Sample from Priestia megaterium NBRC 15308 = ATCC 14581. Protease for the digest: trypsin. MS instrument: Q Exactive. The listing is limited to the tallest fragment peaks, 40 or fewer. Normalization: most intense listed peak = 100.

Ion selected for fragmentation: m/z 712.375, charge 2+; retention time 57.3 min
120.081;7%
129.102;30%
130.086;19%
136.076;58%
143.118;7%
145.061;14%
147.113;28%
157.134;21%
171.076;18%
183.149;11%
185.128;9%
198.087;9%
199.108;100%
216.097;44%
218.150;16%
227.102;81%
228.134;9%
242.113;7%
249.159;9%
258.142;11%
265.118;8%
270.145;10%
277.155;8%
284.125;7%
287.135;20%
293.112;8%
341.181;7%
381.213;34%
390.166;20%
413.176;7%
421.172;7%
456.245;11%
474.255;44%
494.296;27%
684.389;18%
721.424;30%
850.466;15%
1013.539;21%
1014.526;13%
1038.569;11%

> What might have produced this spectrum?
IAPEYEGAVLYAK
Certainty: 0.99

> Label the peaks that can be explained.
y1-18 129.102
y1-17 130.086
imm. Y 136.076
y1 147.113
a2 157.134
b2 185.128
y2 218.150
int. GAV 228.134
y3 381.213
int. PEY 390.166
int. YEGA 421.172
y4 494.296
y7 721.424
y8 850.466
y9 1013.539

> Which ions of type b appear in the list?
b2.

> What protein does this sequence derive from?
Methionine synthase (metH, A0A0B6AFT3), residues 811 to 823.

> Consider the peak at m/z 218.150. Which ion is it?
m/z: 218.150 | Ion: y2 | Description: the last 2 residues (AK), charge 1+

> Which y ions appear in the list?
y1, y2, y3, y4, y7, y8 and y9.